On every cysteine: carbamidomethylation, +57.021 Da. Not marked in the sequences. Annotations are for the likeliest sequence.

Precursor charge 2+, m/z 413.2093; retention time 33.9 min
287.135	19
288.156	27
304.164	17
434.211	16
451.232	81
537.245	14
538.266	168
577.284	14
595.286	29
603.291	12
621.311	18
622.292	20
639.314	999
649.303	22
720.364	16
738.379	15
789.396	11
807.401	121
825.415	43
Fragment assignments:
304.164: y2
451.232: y3
538.266: y4
639.314: y5
738.379: y6
288.156: b3
287.135: y2-NH3
434.211: y3-NH3
621.311: y5-H2O
622.292: y5-NH3
720.364: y6-H2O
825.415: prec
Putative IDs:
  SVTSFER (prob. 0.99)
Modified residues: none
Formula: C35H56N10O13
Calculated monoisotopic mass: 824.4028 Da
Bond coverage: 5 of 6
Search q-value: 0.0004

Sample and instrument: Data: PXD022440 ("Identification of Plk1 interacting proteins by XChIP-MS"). The sample comes from Xenopus laevis. Protease for the digest: trypsin. Recorded on TripleTOF 4600.